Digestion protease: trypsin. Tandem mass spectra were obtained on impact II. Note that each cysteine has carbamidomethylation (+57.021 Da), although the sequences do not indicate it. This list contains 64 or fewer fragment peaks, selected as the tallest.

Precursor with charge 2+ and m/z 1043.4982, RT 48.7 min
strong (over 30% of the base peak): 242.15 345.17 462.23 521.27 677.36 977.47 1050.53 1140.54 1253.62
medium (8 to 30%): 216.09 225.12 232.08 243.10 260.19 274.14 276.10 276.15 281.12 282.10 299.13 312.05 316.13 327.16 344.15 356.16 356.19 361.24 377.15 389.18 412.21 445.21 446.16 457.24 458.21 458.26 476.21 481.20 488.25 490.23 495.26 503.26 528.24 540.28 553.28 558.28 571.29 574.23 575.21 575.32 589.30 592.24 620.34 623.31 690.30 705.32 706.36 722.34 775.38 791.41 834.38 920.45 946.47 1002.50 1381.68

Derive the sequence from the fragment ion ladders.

The precursor is at m/z 1043.4982, its charge is 2+, and its neutral mass is 2084.982 Da.

y series, C-terminal residue first, counted from water plus a proton (19.018):
y2 260.19: +241.17 = a gap consistent with K + L/I
y3 361.24: +101.05 = T
y4 521.27: +160.03 = C(+57.02)
y5 620.34: +99.07 = V
y6 677.36: +57.02 = G
y7 791.41: +114.05 = N
y8 920.45: +129.04 = E
y9 977.47: +57.02 = G
y10 1140.54: +163.07 = Y
y11 1253.62: +113.08 = L/I
y12 1381.68: +128.06 = Q
Subtract the last y ion from the whole peptide (MH+): 704.31 = unidentified residues

The b series goes from the N-terminus, and its starting value is a proton (1.007):
b2 242.15: +241.14 = a gap consistent with L/I + Q
b3 356.19: +114.04 = N
b4 457.24: +101.05 = T
b5 558.28: +101.04 = T
b6 705.32: +147.04 = M(+15.99)
b8 946.47: +241.15 = a gap consistent with L/I + Q

That gives <241.14>NTTM[Oxidation]QLYGENGVCT<241.17>; these steps do not settle the rest. Leu and Ile weigh the same, so both are written L.

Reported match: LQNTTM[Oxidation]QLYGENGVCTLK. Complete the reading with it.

241.14 Da is LQ, whose residues add up to 241.143.
241.17 Da is LK, whose residues add up to 241.179.
Peptide mass: 2084.987 Da (calculated).

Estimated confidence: 0.99
Assignments: 260.19 is y2 | 361.24 is y3 | 521.27 is y4 | 620.34 is y5 | 677.36 is y6 | 791.41 is y7 | 920.45 is y8 | 977.47 is y9 | 1140.54 is y10 | 1253.62 is y11 | 1381.68 is y12 | 242.15 is b2 | 356.19 is b3 | 457.24 is b4 | 558.28 is b5 | 705.32 is b6 | 946.47 is b8 | 503.26 is y4-H2O | 225.12 is b2-NH3 | 540.28 is b5-H2O | 276.10 is M[Oxidation]Q internal | 344.15 is QNT internal | 377.15 is TM[Oxidation]Q internal | 389.18 is M[Oxidation]QL internal | 462.23 is QLYG internal | 490.23 is TM[Oxidation]QL internal